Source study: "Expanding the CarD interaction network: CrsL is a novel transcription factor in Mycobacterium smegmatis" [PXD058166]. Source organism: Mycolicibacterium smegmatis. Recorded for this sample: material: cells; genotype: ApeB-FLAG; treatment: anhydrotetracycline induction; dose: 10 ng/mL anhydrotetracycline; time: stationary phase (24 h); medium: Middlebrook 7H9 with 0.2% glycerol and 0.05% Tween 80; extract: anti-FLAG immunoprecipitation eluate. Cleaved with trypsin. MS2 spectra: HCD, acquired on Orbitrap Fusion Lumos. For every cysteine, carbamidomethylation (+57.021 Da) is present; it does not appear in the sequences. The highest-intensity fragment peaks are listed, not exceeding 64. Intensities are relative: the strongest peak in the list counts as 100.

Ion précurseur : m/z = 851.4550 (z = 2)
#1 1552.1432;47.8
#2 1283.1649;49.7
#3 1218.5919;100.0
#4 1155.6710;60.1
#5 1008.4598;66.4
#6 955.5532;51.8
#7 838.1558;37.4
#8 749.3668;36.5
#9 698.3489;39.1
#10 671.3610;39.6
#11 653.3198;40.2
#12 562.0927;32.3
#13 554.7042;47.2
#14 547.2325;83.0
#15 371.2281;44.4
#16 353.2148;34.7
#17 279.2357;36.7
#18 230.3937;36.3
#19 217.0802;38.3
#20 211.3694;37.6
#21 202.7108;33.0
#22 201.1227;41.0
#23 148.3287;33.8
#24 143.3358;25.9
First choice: SLIGISIDRVTPAGESS 0.90
Modified residues: none
Formula: C72H124N20O27
Error: +0.6 ppm
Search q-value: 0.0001
Order taken from the database: S1-L2, I3-G4, S6-R9, V10-T11, P12-S17
Explained peaks: 201.1227 [b2], 353.2148 [b4-H2O], 371.2281 [b4], 547.2325 [y6], 955.5532 [b9], 1155.6710 [b11], 1218.5919 [y12]